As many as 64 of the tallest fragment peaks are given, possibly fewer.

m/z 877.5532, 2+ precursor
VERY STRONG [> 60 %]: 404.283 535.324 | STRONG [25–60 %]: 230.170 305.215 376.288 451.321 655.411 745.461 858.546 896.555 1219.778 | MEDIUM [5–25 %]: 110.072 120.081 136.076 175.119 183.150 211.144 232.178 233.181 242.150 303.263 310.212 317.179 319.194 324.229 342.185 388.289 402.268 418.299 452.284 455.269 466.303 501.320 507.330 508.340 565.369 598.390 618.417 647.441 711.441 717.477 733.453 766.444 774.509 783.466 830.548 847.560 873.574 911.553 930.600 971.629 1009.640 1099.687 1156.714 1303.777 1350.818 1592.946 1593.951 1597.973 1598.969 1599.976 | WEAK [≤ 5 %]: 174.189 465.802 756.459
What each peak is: 120.081 [immonium F], 183.150 [int. PL-CO], 211.144 [int. PL], 242.150 [int. IQ], 305.215 [cleaved tag], 324.229 [int. PLI], 342.185 [int. MPL], 376.288 [a1+], 404.283 [b1+], 451.321 [y1+], 455.269 [int. MPLI], 507.330 [a2+], 535.324 [b2+], 565.369 [int. PLIIQ], 598.390 [y2+], 655.411 [y3+], 745.461 [b4+], 766.444 [y4-NH3+], 783.466 [y4+], 830.548 [a5+], 858.546 [b5+], 896.555 [y5+], 971.629 [b6+], 1009.640 [y6+], 1099.687 [b7+], 1156.714 [b8+], 1219.778 [y8+], 1303.777 [b9+], 1350.818 [y9+]
Plausible peptides:
#1 (tmtpro)-VMPLIIQGFK(tmtpro) (99%)
Mods: a TMTpro tag on the N-terminus and a TMTpro tag on K10 | Formula: C71[13C]14H142N14[15N]4O18S | Precursor error: +5.5 ppm | Cleavages seen: 8 of 9 | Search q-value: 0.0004 | From protein: Selenide, water dikinase 1 (SEPHS1, P49903) | Taxon: Homo sapiens | Order taken from the database: P3-L4

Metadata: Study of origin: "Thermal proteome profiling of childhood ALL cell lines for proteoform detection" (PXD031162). The biological source of the sample is Homo sapiens. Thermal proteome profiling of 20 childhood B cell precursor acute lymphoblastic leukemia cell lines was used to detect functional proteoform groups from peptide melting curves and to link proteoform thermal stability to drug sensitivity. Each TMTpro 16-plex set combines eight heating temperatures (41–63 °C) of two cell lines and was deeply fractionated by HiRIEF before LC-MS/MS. The sample: material: cells; health: childhood B cell precursor acute lymphoblastic leukemia; extract: soluble protein after heat treatment; fraction: 55. The proteins were cleaved with trypsin. The mass spectrometer used was Q Exactive HF, with HCD as the fragmentation method.